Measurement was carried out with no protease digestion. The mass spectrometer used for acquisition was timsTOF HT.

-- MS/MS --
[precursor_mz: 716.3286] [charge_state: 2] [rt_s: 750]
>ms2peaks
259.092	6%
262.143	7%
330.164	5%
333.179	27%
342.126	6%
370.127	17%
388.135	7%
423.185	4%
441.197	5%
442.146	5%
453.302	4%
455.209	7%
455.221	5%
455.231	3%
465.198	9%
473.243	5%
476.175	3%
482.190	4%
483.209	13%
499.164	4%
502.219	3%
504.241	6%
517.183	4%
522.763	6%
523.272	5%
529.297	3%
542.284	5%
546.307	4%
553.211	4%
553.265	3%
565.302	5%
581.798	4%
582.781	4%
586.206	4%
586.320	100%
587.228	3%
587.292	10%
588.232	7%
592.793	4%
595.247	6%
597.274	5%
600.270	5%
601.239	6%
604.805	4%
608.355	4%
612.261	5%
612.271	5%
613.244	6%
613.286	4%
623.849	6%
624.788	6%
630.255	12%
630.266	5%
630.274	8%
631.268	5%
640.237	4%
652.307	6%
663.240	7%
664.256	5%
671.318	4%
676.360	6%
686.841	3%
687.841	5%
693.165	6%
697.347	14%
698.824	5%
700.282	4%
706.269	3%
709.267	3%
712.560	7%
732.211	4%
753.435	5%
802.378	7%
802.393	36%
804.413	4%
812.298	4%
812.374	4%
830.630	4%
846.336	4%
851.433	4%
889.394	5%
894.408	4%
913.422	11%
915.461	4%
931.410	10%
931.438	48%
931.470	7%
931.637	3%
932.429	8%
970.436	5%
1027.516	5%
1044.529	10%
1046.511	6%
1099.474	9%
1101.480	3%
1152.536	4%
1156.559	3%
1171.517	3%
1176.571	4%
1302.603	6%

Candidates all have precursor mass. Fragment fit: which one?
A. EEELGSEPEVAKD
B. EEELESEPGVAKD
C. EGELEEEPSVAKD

B, i.e. EEELESEPGVAKD. A count of matched b and y ions gives 10 for A, 14 for B and 4 for C.

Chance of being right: 0.99
Peaks accounted for: 259.092 (b2) | 262.143 (y2) | 330.164 (internal LES) | 333.179 (y3) | 370.127 (b3-H2O) | 388.135 (b3) | 483.209 (b4-H2O) | 522.763 (y10(2+)) | 586.320 (y6) | 587.292 (y11(2+)) | 612.261 (b5-H2O) | 630.266 (b5) | 697.347 (y7-H2O) | 802.393 (y8) | 846.336 (b7) | 913.422 (y9-H2O) | 931.438 (y9) | 1044.529 (y10) | 1099.474 (b10) | 1302.603 (y12)